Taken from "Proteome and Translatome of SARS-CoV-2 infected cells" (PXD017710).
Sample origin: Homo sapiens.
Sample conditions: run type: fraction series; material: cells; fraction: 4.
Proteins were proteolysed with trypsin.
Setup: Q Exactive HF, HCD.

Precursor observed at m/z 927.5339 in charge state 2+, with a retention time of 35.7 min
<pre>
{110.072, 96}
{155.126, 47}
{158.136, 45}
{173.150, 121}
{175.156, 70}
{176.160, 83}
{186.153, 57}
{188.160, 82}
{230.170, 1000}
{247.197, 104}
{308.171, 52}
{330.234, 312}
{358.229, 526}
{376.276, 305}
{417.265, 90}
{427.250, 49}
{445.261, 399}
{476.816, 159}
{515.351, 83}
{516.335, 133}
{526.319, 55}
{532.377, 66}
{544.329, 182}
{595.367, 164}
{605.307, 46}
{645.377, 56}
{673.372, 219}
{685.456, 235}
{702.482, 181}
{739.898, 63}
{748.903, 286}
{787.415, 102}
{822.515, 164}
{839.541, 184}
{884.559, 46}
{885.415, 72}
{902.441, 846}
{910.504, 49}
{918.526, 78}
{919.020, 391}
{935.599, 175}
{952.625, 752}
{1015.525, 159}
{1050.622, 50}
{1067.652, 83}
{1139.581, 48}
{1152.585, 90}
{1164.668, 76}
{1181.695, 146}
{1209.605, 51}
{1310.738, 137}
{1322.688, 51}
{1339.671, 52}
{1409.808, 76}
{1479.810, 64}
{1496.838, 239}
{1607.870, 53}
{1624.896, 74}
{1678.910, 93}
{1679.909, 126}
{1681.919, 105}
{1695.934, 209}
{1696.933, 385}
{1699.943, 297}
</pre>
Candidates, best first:
1) [TMT6plex]-QSVENDIHGLRK[TMT6plex]: 0.99
Calculated mass: 1853.0525 Da
Bond coverage: 11 of 11
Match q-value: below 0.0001
Observed mass: 1853.053 Da
What each peak is: 230.170 [cleaved tag] | 902.441 [b6] | 952.625 [y6] | 358.229 [b1] | 445.261 [b2] | 919.020 [p-NH3²⁺] | 330.234 [a1] | 376.276 [y1] | 1496.838 [y11] | 685.456 [y4-NH3] | 673.372 [b4] | 839.541 [y5] | 544.329 [b3] | 702.482 [y4] | 935.599 [y6-NH3] | 822.515 [y5-NH3] | 1015.525 [b7] | 476.816 [y6²⁺] | 1181.695 [y8] | 1310.738 [y9] | 516.335 [a3] | 787.415 [b5] | 110.072 [immonium H] | 417.265 [a2] | 1152.585 [b8] | 515.351 [y2-NH3] | 1067.652 [y7] | 918.526 [p-H2O²⁺] | 1164.668 [y8-NH3] | 1409.808 [y10] | 885.415 [b6-NH3] | 532.377 [y2] | 1479.810 [y11-NH3] | 739.898 [b11²⁺] | 645.377 [a4] | 526.319 [b3-H2O] | 308.171 [internal IHG] | 1322.688 [b10] | 1209.605 [b9] | 1050.622 [y7-NH3] | 427.250 [b2-H2O] | 605.307 [b9²⁺]